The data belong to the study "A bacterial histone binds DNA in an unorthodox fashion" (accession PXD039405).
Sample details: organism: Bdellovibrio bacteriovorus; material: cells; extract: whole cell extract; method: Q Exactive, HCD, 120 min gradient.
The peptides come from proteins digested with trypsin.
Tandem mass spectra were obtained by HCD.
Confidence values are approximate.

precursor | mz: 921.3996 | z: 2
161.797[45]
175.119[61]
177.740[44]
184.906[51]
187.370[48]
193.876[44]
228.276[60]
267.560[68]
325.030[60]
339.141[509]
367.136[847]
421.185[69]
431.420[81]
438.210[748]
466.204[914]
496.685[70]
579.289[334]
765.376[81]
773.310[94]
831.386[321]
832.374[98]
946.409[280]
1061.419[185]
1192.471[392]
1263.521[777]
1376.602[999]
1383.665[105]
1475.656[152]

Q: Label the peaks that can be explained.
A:
y1 +R 175.119
y7 831.386
y8 +D 946.409
y9 +D 1061.419
y10 +M 1192.471
y11 +A 1263.521
y12 +I 1376.602
y13 +V 1475.656
b4 367.136
b5 +V 466.204
b6 +I 579.289
a4 339.141
a5 438.210

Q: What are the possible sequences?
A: GGDHVIAMDDMYGGTFR
Reliability: firm

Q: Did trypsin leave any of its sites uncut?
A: Missed cleavages: none.

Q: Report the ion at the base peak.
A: The signal at m/z 1376.602 corresponds to y12, namely the last 12 residues (IAMDDMYGGTFR), charge 1+.

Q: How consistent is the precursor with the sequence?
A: We calculate m/z 921.4009, so the error is -1.4 ppm.

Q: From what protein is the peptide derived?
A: Cystathionine gamma-synthase (AZI86_06100, A0A150WQK6, Bdellovibrio bacteriovorus), residues 94 to 110 (not unique: other genes encoding it, 3).